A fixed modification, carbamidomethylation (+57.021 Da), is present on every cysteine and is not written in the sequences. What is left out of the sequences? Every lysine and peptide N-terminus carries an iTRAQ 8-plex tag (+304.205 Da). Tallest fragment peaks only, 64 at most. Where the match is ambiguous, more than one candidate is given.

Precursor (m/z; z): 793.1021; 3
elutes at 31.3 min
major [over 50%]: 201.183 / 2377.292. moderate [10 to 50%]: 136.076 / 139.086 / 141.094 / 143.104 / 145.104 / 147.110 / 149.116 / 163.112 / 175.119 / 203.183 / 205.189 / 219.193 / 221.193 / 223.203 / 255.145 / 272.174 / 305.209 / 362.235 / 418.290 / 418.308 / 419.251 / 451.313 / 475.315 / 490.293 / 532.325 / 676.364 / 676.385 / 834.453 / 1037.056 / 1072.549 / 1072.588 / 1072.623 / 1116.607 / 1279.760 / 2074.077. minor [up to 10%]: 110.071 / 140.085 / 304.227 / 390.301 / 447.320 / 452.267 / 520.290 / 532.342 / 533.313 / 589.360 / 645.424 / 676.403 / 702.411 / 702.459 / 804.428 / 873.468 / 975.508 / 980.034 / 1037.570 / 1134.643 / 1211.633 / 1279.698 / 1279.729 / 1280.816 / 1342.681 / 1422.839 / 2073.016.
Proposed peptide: NTLSNIAMRPGLEGYALPR
Confidence in the match: fairly high
Close rivals: none
Molecular formula: C97[13C]7H173N30[15N]O30S
Monoisotopic mass: 2376.2891 Da
Precursor error: -1.9 ppm
Matched intensity: 30%
Bond coverage: 7 of 18
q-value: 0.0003
Protein: DNA replication licensing factor MCM5 (MCM5, A0ABI7Z3R0)
Location: 350-368
Species: Felis catus
Order not fixed by the main ion series: T2-N5, I6-R9, G11-E13, G14-L17
Fragment matches: 136.076 imm. Y, 175.119 y1, 255.145 y2-NH3, 272.174 y2, 419.251 b1, 676.385 y6, 702.411 b4-H2O, 834.453 b5, 975.508 y9, 980.034 y18(2+), 1072.588 y10, 1211.633 y11-NH3, 1342.681 y12-NH3, 2377.292 precursor

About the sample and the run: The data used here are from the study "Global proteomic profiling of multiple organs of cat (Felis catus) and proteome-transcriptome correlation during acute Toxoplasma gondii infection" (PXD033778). Sample source (organism): Felis catus. Conditions of this sample: time: 7 days post-infection. Digestion was done with trypsin. Note that the instrument was TripleTOF 5600.